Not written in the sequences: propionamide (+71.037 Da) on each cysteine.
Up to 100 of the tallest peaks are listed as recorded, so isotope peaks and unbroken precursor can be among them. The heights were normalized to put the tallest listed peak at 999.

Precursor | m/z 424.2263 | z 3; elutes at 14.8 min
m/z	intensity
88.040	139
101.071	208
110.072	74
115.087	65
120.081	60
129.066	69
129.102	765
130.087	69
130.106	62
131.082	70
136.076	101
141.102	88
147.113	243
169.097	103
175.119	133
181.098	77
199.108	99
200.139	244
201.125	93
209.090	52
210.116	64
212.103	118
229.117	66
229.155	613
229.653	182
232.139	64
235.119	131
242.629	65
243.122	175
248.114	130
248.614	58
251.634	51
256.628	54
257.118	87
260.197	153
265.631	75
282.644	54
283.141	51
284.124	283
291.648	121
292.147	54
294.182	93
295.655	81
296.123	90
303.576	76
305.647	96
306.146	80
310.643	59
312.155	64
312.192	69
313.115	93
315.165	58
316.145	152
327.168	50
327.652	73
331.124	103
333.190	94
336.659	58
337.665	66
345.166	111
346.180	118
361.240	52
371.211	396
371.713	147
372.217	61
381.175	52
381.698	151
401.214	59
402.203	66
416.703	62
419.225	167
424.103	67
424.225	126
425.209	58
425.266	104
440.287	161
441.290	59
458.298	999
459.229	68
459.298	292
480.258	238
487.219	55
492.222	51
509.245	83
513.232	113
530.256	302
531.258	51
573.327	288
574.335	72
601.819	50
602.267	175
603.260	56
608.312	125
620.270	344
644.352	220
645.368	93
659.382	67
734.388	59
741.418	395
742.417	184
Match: AKDSQPADPTLK
Reliability: almost certain
Also possible: -
Modifications: none; Precursor error: +0.5 ppm; Intensity explained: 53%; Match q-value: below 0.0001; Organism: Bos taurus; Residues whose order the peaks leave open: A1-K2
Peak annotations:
ion	m/z
imm. D	88.04
imm. Q	101.07
y1-H2O	129.10
y1-NH3	130.09
y1-H2O isotope	130.11
y1	147.11
b2	200.14
y4^2+	229.65
b5-H2O^2+	256.63
b5-NH3^2+	257.12
y2	260.20
b5^2+	265.63
int PAD	284.12
int PTL-H2O	294.18
b6-NH3^2+	305.65
int PTL	312.19
int DSQ-H2O	313.12
b3	315.17
int DSQ	331.12
y3	361.24
y7^2+	371.21
y7^2+ isotope	371.71
y7^2+ 2nd isotope	372.22
int PADP	381.18
b4	402.20
precursor^3+	424.23
y4-H2O	440.29
y4-H2O isotope	441.29
y4	458.30
y4 isotope	459.30
b5-NH3	513.23
b5	530.26
b5 isotope	531.26
y5	573.33
y5 isotope	574.34
y6	644.35
y7	741.42
y7 isotope	742.42

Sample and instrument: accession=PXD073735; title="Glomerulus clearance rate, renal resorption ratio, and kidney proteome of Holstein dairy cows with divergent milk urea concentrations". organism=Bos taurus. The sample: strain: German Holstein; material: kidney cortex and medulla; medium: total mixed ration, 15% crude protein. Proteins were digested with trypsin. The mass spectrometer used for acquisition was Q Exactive HF.